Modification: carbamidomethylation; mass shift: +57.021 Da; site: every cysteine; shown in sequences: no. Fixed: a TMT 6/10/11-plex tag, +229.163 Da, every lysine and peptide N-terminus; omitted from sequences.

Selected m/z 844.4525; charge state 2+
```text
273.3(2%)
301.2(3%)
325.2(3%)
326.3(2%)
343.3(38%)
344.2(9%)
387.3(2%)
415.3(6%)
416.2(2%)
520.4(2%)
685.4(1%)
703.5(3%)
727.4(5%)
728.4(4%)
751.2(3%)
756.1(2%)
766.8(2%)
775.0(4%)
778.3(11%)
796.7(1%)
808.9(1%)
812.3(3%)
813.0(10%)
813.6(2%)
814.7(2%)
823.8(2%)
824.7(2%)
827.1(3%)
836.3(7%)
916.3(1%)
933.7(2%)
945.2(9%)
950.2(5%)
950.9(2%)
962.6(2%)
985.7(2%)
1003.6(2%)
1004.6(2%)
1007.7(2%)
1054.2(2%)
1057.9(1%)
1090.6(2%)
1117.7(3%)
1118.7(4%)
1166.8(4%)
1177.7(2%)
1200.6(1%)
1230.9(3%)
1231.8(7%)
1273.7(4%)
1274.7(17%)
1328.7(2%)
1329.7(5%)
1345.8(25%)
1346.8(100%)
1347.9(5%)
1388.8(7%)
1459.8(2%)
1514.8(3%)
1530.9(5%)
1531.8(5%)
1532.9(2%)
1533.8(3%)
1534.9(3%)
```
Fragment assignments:
343.3: y3 +PAR
1273.7: y11
301.2: b1 +A
415.3: b2 +N
727.4: b5 +PSQ
1003.6: b7 +IY
1117.7: b8 +N
1230.9: b9 +I
1345.8: b10 +D
325.2: y3-18
1328.7: b10-17
273.3: a1
387.3: a2
416.2: b2 isotope
Putative peptide: ANPSQIYNIDPAR, probability 0.99
PTMs: only the fixed ones
Error: +0.7 ppm
Intensity explained: 26%
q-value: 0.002
Protein: Serine--tRNA ligase, mitochondrial (SARS2, Q9NP81)
Location: 278-290
Species: Homo sapiens
Precursor neutral mass: 1686.890 Da
Peptide ends: one end was not made by the enzyme

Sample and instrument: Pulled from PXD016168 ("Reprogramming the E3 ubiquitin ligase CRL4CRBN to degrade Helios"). Taxonomy: Homo sapiens. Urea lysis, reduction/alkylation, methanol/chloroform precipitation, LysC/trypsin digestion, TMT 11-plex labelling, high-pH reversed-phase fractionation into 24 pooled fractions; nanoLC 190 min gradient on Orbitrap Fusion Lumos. Sample details: run type: fraction series; strain: Jurkat; material: cells; health: T-cell acute lymphoblastic leukemia cell line; time: 4 hours; tmt channels: vehicle (DMSO) x3, ALV1 1 µM, ALV2 1 µM; fraction: 10. Proteins were digested with trypsin. Spectra were recorded on Orbitrap Fusion Lumos using CID fragmentation. Fragment masses are of low resolution, good to about 0.5 m/z.